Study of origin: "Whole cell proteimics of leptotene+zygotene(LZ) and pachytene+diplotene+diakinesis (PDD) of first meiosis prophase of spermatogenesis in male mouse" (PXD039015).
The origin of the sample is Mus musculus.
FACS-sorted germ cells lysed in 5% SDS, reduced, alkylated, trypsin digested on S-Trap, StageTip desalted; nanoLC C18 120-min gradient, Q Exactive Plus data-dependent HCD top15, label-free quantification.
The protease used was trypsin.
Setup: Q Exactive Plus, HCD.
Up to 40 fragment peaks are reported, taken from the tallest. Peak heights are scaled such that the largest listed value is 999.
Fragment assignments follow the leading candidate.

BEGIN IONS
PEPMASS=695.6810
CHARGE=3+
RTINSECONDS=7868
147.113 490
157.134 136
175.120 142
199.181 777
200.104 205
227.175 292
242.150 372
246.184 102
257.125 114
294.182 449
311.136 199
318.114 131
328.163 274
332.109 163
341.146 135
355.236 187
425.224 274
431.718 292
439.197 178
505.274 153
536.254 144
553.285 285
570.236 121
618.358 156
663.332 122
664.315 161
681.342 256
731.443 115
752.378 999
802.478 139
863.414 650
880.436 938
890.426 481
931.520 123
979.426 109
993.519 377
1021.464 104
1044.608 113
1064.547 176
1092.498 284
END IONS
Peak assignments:
* 147.113 = y1 +K
* 294.182 = y2 +F
* 425.224 = y3 +M
* 553.285 = y4 +Q
* 681.342 = y5 +Q
* 752.378 = y6 +A
* 880.436 = y7 +Q
* 993.519 = y8 +I
* 1064.547 = y9 +A
* 227.175 = b2 +LL
* 355.236 = b3 +Q
* 890.426 = b8
* 1021.464 = b9 +M
* 1092.498 = b10 +A
* 536.254 = y4-NH3
* 664.315 = y5-NH3
* 863.414 = y7-NH3
* 199.181 = a2
* 200.104 = QA internal
* 242.150 = LQ internal
* 257.125 = QQ internal
* 318.114 = DMA internal
* 328.163 = QAQ internal
* 332.109 = SED internal
Candidates:
1. LLQGFSEDMAIQAQQMFK, high
Modified residues: none
Elemental formula: C92H145N23O28S2
Calculated monoisotopic mass: 2084.0071 Da
Precursor mass error: +6.7 ppm
Matched intensity: 79%
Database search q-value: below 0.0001
Protein: Histone acetyltransferase type B catalytic subunit (Hat1, Q8BY71)
Location: 302-319
Measured neutral mass: 2084.021 Da
Order not shown by the fragments: G4-D8